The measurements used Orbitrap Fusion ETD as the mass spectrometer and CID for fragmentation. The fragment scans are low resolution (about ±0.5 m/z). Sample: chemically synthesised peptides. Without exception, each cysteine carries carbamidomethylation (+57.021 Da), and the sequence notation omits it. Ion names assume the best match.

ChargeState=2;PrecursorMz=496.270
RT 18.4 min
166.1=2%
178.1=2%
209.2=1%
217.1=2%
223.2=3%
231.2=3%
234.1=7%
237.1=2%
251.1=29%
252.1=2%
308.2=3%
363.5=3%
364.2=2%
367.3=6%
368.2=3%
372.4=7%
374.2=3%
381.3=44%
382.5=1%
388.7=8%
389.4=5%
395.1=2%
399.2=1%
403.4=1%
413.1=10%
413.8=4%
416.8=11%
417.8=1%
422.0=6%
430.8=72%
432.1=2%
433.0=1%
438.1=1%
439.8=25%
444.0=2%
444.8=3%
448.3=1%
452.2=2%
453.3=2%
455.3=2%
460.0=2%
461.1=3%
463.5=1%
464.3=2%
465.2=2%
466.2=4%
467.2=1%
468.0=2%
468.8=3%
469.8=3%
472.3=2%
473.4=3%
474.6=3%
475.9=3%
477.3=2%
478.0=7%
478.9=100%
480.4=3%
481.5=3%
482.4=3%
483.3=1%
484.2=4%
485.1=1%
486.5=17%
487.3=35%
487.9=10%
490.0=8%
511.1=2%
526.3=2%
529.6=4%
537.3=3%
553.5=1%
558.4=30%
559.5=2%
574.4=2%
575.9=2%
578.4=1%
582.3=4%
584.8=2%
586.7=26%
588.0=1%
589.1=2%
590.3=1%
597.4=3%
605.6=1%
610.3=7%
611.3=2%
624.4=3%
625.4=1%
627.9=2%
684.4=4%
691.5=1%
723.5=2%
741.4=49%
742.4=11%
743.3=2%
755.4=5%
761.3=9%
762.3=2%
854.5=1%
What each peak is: y2 at 231.2; y4 at 455.3; y5 at 526.3; y6 at 597.4; y7 at 684.4; y8 at 741.4; y9++ at 439.8; b2 at 251.1; b3 at 308.2; b4 at 395.1; b5 at 466.2; b6 at 537.3; b7 at 624.4; b8 at 761.3; b8++ at 381.3; a2 at 223.2; a4 at 367.3; b9++ or y9-H2O++ at 430.8; prec-H2O++ at 487.3; b5 iso1 at 467.2; b7 iso1 at 625.4; y8 iso1 at 742.4; b8 iso1 at 762.3
Best hit: LHGSAASHVL
Est. probability: 99%
Modifications: none | Calculated mass: 990.5247 Da | Backbone bonds with an ion: 8 of 9 | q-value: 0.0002 | Neutral mass: 990.525 Da | Residues whose order the peaks leave open: V9-L10